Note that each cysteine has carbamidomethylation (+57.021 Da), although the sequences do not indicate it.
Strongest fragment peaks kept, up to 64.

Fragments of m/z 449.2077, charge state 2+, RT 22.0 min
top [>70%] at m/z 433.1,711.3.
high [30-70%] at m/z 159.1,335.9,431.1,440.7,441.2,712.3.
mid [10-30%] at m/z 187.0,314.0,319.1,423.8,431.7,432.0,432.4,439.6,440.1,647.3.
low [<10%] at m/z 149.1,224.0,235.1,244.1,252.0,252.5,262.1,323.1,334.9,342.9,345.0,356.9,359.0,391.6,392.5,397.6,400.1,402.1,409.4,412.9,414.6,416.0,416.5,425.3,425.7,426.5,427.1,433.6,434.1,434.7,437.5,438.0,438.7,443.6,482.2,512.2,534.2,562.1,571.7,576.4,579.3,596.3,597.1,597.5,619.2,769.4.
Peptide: SVDNYGSR
Estimated probability: 0.98
Error: +2.3 ppm
Intensity explained: 37%
Neutral mass: 896.401 Da
Peak identities: 711.3 [y6]; 441.2 [precursor-NH3++]; 712.3 [y6 M+1]; 159.1 [a2]; 440.1 [precursor-H2O++]; 187.0 [b2]; 319.1 [y3]; 596.3 [y5]; 482.2 [y4]; 262.1 [y2]; 562.1 [b5-NH3]; 244.1 [y2-H2O]; 597.1 [y5 M+1]; 619.2 [b6-NH3]

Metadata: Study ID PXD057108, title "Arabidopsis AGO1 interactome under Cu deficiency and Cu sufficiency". The sample under study is from Arabidopsis thaliana. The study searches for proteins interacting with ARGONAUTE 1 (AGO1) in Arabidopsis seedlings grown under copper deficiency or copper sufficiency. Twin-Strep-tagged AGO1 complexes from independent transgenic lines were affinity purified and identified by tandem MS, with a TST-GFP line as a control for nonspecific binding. Seedlings grown 12 days on Cu-sufficient or Cu-deficient plates; TST-AGO1 complexes purified on Strep-Tactin XT; short SDS-PAGE, in-gel trypsin digestion, C18 desalting; nanoLC C18 60 min gradient, Orbitrap Fusion positive DDA Top50 with CID ion-trap MS/MS. Conditions of this sample: strain: Col-0; material: seedlings; time: 12 days growth; extract: Strep-Tactin affinity purification of TST-AGO1 complexes. Proteolysis: trypsin. Instrument: Orbitrap Fusion, CID. Fragment masses are of low resolution, good to about 0.5 m/z.